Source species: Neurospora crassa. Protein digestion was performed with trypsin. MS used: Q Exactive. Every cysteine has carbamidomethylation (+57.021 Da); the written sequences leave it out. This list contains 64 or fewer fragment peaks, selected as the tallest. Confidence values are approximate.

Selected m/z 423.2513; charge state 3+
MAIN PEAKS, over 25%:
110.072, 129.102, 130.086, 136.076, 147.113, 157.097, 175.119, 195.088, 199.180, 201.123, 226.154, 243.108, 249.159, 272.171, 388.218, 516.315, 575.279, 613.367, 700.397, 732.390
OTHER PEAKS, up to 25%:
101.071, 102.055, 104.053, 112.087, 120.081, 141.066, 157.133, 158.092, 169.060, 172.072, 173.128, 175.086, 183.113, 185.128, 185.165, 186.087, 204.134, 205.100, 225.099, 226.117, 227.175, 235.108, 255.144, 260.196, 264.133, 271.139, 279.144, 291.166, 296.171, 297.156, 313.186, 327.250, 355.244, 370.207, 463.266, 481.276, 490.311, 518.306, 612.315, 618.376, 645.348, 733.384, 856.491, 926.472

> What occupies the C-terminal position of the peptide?
Lysine, K.

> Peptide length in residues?
Residue count: 13.

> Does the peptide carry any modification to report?
Negative.

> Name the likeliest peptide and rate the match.
ILANGVSPKPSGK
How sure: 0.99

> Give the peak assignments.
y1 at 147.113, y2 at 204.134, y3 at 291.166, y4 at 388.218, y5 at 516.315, y6 at 613.367, y7 at 700.397, y9 at 856.491, b2 at 227.175, y1-18 at 129.102, y1-17 at 130.086, y4-18 at 370.207, a2 at 199.180, int. ANG at 243.108, int. NGV at 271.139, int. SPK at 313.186

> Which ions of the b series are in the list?
b2.